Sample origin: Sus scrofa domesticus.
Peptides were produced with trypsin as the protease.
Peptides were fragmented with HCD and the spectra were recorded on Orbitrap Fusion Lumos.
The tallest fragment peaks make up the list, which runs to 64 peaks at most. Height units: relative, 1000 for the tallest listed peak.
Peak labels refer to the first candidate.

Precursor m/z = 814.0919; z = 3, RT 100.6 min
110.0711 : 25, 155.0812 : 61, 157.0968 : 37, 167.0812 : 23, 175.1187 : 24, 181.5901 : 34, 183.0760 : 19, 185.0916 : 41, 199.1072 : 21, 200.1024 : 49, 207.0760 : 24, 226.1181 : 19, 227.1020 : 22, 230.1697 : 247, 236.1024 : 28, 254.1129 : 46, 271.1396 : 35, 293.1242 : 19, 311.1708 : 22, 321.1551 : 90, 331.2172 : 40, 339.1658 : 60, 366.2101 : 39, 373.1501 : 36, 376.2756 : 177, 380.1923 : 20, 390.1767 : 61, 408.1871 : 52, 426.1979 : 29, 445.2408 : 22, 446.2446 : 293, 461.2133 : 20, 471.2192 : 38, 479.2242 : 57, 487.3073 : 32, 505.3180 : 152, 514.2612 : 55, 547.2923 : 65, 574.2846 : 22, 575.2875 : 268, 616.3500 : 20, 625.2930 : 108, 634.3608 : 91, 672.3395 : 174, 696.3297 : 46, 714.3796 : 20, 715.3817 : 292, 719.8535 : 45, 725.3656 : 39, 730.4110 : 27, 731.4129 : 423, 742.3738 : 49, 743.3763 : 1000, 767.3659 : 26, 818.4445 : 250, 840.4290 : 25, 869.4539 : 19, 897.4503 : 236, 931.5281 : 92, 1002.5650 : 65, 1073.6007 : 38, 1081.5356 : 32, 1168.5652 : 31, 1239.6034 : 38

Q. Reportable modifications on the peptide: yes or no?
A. Yes; a TMT 6/10/11-plex tag on the N-terminus and a TMT 6/10/11-plex tag on K20.

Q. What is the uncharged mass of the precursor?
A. By the relation M = (m/z − 1.00728) × 3, M is 2439.254 Da.

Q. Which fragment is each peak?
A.
| m/z | ion |
|---|---|
| 743.3763 | b5 |
| 731.4129 | y4 |
| 446.2446 | b2 |
| 715.3817 | a5 |
| 575.2875 | b3 |
| 818.4445 | y5 |
| 230.1697 | intact tag |
| 897.4503 | b7 |
| 376.2756 | y1 |
| 672.3395 | b4 |
| 505.3180 | y2 |
| 931.5281 | y6 |
| 634.3608 | y3 |
| 1002.5650 | y7 |
| 547.2923 | a3 |
| 155.0812 | int(PG) |
| 339.1658 | int(PGPS) |
| 200.1024 | int(AQ) |
| 185.0916 | int(PS) |
| 331.2172 | b1 |
| 725.3656 | b5-H2O |
| 366.2101 | y4++ |
| 471.2192 | int(PSSAQ) |
| 1239.6034 | b11 |
| 1073.6007 | y8 |
| 157.0968 | int(PS-CO) |
| 271.1396 | int(AQA) |
| 1081.5356 | b9 |
| 487.3073 | y2-H2O |
| 1168.5652 | b10 |
| 426.1979 | int(PGPSS) |
| 840.4290 | b6 |
| 167.0812 | int(PS-H2O) |
| 227.1020 | int(EP) |
| 199.1072 | int(EP-CO) |
| 616.3500 | y3-H2O |
| 714.3796 | y4-NH3 |
| 869.4539 | a7 |
| 226.1181 | int(APG) |

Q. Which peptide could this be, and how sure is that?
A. [+229.1629]-TDEPAPGPSSAQAALSPEEK[+229.1629]
Certainty: 0.99
Next best: nothing close

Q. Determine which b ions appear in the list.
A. b1, b2, b3, b4, b5, b6, b7, b9, b10 and b11.